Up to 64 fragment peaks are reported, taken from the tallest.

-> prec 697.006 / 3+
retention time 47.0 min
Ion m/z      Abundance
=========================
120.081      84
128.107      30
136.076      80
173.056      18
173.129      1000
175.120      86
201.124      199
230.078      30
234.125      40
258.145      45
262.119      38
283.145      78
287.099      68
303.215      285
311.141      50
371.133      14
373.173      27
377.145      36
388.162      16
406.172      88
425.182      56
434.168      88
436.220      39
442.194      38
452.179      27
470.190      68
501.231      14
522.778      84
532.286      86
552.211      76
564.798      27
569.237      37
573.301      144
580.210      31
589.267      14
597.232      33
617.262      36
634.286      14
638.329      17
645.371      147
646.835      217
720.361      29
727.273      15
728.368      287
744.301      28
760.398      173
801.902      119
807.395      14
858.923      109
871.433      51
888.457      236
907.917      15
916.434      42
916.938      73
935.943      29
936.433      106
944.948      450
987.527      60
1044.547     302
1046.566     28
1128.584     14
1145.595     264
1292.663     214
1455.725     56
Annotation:
  173.129 a2
  944.948 y16++
  1044.547 y9
  728.368 y12++
  303.215 y2
  1145.595 y10
  888.457 y7
  646.835 y11++
  1292.663 y11
  201.124 b2
  760.398 y6
  645.371 y5
  573.301 y10++
  801.902 y13++
  858.923 y14++
  936.433 y16-NH3++
  434.168 internal GDNF
  175.120 y1
  532.286 y4
  120.081 Imm-F
  522.778 y9++
  136.076 Imm-Y
  283.145 internal FY-CO
  916.938 y15++ isotope
  287.099 internal GDN
  470.190 b5-NH3
  987.527 y8
  1455.725 y12
  425.182 internal NFY
  871.433 y7-NH3
  311.141 internal FY
  258.145 b3
  916.434 y15++
  234.125 internal NF-CO
  436.220 y7-NH3++
  262.119 internal NF
  617.262 b6-NH3
  377.145 internal DNF
  230.078 internal DN
  935.943 y16-H2O++
  373.173 b4
  173.056 internal GD
  907.917 y15-NH3++
  634.286 b6
Candidates:
  SLGDNFYFTGVQDINDKR (almost certain)
Theoretical neutral mass: 2087.9912 Da
Bonds covered: 15 of 17
Protein match: Tartrate-resistant acid phosphatase type 5 (ACP5, P13686)
Observed mass: 2087.996 Da

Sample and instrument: Material from Homo sapiens was analysed. Dissociation method: HCD.